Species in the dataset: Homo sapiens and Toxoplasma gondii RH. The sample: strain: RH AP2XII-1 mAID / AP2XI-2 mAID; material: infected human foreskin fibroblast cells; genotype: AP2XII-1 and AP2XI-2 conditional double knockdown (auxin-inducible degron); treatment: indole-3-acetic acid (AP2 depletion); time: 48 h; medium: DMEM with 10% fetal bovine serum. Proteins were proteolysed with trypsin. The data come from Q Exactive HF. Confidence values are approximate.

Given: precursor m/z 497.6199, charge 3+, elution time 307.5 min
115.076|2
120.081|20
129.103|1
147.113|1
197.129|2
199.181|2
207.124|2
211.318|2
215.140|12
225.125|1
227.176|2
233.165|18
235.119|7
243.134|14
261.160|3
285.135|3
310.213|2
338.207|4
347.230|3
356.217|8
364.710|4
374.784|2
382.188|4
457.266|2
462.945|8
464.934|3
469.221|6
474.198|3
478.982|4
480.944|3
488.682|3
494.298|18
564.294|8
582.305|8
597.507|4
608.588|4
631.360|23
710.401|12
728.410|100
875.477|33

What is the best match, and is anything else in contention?
FLELLFPHFSLK - 0.99

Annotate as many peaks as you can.
y1 at 147.11, y3 at 347.23, y4 at 494.30, y5 at 631.36, y6 at 728.41, y6++ at 364.71, y7 at 875.48, b2 at 261.16, y1-H2O at 129.10, y6-H2O at 710.40, a2 at 233.17, int(LL-CO) at 199.18, int(PH-CO) at 207.12, int(LE-CO) at 215.14, int(LE-H2O) at 225.13, int(LL) at 227.18, int(PH) at 235.12, int(LE) at 243.13, int(HF) at 285.14, int(LEL-H2O) at 338.21, int(LEL) at 356.22, int(FPH) at 382.19, int(PHFS) at 469.22, int(PHFSL) at 582.31, Imm-F at 120.08

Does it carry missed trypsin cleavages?
Zero missed sites.

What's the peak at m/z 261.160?
Peak at m/z 261.160, assigned b2: the first 2 residues (FL), charge 1+.